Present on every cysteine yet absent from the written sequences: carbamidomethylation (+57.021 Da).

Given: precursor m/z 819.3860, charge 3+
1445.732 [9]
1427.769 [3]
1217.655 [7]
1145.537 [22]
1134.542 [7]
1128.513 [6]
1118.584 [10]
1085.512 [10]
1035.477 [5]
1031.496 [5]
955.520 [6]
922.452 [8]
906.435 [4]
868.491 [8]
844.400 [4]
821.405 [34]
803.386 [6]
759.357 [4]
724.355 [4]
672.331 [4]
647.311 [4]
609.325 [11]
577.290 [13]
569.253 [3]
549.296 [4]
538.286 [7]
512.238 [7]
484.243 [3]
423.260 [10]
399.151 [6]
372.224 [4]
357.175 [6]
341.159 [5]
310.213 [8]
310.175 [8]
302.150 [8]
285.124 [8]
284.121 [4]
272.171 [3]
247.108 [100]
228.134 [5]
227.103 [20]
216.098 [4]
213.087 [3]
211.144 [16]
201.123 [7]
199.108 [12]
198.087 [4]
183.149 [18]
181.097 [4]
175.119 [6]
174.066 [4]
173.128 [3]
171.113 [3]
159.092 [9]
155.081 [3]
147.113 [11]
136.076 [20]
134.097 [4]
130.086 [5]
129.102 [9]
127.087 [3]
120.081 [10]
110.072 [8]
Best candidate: GPWVHPEIDNPEYTPDAN(deam)LYK - almost certain
Modifications: deamidation on N18
Elemental formula: C113H158N26O36
Precursor mass error: +1.2 ppm
Explained intensity: 41%
Bonds covered: 15 of 20
Organism: Spodoptera frugiperda
Observed mass: 2455.136 Da
Annotation:
ion	m/z
imm H	110.072
a2	127.087
y1-H2O	129.102
y1-NH3	130.086
imm Y	136.076
y1	147.113
b2	155.081
imm W	159.092
y2	310.175
b3	341.159
int(PDAN(deam))	399.151
y3	423.260
int(PDAN(deam)L)	512.238
y4	538.286
a5	549.296
int(PEIDN)	569.253
b5	577.290
y5	609.325
y6	724.355
b7	803.386
y7	821.405
y8	922.452
b9	1031.496
y9	1085.512
b10-NH3	1128.513
b10	1145.537

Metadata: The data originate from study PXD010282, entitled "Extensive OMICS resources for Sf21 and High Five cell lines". The study covers Spodoptera frugiperda and Trichoplusia ni. Recorded for this sample: strain: Sf21; material: cells; extract: tryptic peptides, high pH reversed-phase prefractionated; method: MaxQuant Andromeda peak list, HCD FTMS. Protein cleavage by trypsin. Fragment m/z values are singly charged equivalents where a charge could be assigned, and as recorded otherwise.